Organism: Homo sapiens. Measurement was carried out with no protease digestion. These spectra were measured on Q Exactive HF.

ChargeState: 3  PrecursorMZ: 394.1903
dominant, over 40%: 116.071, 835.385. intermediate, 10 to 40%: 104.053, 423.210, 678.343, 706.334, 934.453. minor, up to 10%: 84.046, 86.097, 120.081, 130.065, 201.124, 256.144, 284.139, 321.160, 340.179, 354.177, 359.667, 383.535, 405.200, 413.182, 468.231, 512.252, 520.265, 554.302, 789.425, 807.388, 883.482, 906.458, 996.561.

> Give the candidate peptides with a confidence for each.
{"REHPWEVMP": 0.99}

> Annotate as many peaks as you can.
116.071 is y1, 423.210 is b3, 520.265 is b4, 706.334 is b5, 835.385 is b6, 934.453 is b7, 405.200 is b3-18, 678.343 is a5, 807.388 is a6, 906.458 is a7, 256.144 is int(PW-28), 284.139 is int(PW), 413.182 is int(PWE), 512.252 is int(PWEV), 84.046 is Imm-E-18, 104.053 is Imm-M

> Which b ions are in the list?
b3, b4, b5, b6 and b7.

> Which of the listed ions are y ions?
y1.